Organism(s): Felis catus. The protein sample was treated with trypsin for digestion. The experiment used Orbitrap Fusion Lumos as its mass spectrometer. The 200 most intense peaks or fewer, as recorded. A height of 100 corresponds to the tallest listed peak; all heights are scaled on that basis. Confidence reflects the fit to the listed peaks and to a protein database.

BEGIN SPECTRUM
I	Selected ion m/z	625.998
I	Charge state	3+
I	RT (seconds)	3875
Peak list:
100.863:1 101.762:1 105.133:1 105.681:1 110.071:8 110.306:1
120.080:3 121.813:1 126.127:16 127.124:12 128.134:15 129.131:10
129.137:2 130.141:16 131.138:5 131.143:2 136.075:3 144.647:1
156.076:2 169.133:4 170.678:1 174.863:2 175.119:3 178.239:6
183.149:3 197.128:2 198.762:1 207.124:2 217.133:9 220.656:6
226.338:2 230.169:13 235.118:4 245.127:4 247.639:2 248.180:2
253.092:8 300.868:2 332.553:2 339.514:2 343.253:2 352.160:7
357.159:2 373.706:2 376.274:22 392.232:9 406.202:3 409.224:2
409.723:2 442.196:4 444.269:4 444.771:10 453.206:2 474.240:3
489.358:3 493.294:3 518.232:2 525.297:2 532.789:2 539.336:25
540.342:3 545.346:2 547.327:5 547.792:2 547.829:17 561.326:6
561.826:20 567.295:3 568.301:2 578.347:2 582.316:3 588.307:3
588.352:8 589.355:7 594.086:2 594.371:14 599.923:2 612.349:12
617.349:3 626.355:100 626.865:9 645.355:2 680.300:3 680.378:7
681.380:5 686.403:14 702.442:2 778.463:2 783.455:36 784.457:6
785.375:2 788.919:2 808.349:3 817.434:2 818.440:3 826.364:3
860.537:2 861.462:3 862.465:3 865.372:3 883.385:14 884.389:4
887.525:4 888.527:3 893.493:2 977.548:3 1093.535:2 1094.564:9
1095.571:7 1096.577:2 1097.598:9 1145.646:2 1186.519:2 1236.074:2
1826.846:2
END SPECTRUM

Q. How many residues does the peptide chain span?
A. 15 residues in total.

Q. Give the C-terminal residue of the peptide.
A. K, lysine.

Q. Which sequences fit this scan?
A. DHVTTGSQGPLPFYK(tmt) 0.99

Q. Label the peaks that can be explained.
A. 376.274 (y1) | 539.336 (y2) | 686.403 (y3) | 783.455 (y4) | 392.232 (y4^2) | 253.092 (b2) | 352.160 (b3) | 453.206 (b4) | 826.364 (b8) | 883.385 (b9) | 442.196 (b9^2) | 680.300 (b7-H2O) | 808.349 (b8-H2O) | 865.372 (b9-H2O) | 110.071 (imm(H)) | 120.080 (imm(F)) | 136.075 (imm(Y)) | 230.169 (tag ion) | 126.127 (tag reporter) | 127.124 (tag reporter) | 128.134 (tag reporter) | 129.131 (tag reporter) | 129.137 (tag reporter) | 130.141 (tag reporter) | 131.138 (tag reporter) | 131.143 (tag reporter) | 540.342 (y2 13C) | 784.457 (y4 13C) | 884.389 (b9 13C)